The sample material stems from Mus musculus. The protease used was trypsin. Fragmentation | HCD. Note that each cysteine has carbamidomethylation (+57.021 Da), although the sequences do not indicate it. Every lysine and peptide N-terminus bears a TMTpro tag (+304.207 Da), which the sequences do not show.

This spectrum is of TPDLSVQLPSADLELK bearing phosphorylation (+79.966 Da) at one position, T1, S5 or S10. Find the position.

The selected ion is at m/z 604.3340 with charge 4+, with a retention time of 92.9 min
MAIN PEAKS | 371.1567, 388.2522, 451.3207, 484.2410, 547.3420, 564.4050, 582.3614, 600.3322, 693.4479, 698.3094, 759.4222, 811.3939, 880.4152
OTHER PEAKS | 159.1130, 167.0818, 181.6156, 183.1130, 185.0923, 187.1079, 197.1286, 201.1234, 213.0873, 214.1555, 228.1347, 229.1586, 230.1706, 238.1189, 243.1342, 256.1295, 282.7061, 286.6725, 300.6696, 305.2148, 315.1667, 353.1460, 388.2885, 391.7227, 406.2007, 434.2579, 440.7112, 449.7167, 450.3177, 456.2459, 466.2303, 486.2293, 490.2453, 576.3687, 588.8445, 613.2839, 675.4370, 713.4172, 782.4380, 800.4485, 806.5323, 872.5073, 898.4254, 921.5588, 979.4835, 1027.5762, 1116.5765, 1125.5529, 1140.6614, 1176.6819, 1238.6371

Looking at b1 at 486.2293, b3 at 698.3094 and b4 at 811.3939, the match is with T1, not with S5. Supporting ion data: b1 at 486.2293, b3 at 698.3094 and b4 at 811.3939. Fit: T1, not S10. T1 is the site: T(ph)PDLSVQLPSADLELK.

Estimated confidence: very high
Peak identities: internal-SV-28 159.1130; internal-PS-18 167.0818; internal-LS-18 183.1130; internal-PS 185.0923; internal-SV 187.1079; internal-LS 201.1234; internal-PD 213.0873; internal-VQ 228.1347; internal-PSA-18 238.1189; internal-LE 243.1342; internal-PSA 256.1295; y2^2+ 282.7061; intact tag 305.2148; internal-SVQ 315.1667; internal-PSAD 371.1567; y1 451.3207; internal-PSADL 484.2410; b1 486.2293; y2 564.4050; y8^2+ 588.8445; b3-98 600.3322; internal-PSADLE 613.2839; y3-18 675.4370; y3 693.4479; b3 698.3094; b4-98 713.4172; b5-98 800.4485; y4 806.5323; b4 811.3939; b5-18 880.4152; b5 898.4254; y5 921.5588; b6-18 979.4835; b7-98 1027.5762; b7 1125.5529; b8-98 1140.6614; y8 1176.6819; b8 1238.6371